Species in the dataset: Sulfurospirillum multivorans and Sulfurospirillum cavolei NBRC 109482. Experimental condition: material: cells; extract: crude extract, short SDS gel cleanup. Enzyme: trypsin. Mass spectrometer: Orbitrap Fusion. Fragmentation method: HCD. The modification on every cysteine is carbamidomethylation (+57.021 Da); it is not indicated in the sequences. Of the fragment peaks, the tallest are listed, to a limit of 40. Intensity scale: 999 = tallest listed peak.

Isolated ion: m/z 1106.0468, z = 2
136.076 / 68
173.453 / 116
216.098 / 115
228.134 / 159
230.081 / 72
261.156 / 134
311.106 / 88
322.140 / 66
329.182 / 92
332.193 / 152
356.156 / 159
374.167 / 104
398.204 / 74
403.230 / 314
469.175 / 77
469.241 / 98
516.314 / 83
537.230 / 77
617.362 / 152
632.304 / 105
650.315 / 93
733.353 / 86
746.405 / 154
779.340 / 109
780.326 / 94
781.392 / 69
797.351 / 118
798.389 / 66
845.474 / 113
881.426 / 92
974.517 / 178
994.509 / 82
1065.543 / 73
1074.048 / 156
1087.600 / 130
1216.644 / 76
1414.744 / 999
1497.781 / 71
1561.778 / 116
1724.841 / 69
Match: INTSAYM[+15.9949]PTEIEVETIAANK, 0.99
Modified residues: oxidation on M7
Molecular formula: C95H155N23O35S
Theoretical neutral mass: 2210.0777 Da
Precursor mass error: +0.6 ppm
Organism: Sulfurospirillum multivorans
Stretches of unproven order: I1-N2, S4-A5, P8-T9, N19-K20
Labelled peaks: imm Y (136.076), internal NT (216.098), b2 (228.134), y2 (261.156), internal YM[+15.9949] (311.106), internal SAY (322.140), b3 (329.182), y3 (332.193), internal NTSA (374.167), b4-H2O (398.204), y4 (403.230), internal SAYM[+15.9949] (469.175), b5-H2O (469.241), y5 (516.314), y6 (617.362), b6-H2O (632.304), b6 (650.315), b7-CH4SO (733.353), y7 (746.405), b7-H2O (779.340), b7-NH3 (780.326), y14(2+) (781.392), b7 (797.351), y8 (845.474), y9 (974.517), prec-CH4SO(2+) (1074.048), y10 (1087.600), y11 (1216.644), y13 (1414.744), y14-CH4SO (1497.781), y14 (1561.778), y15 (1724.841)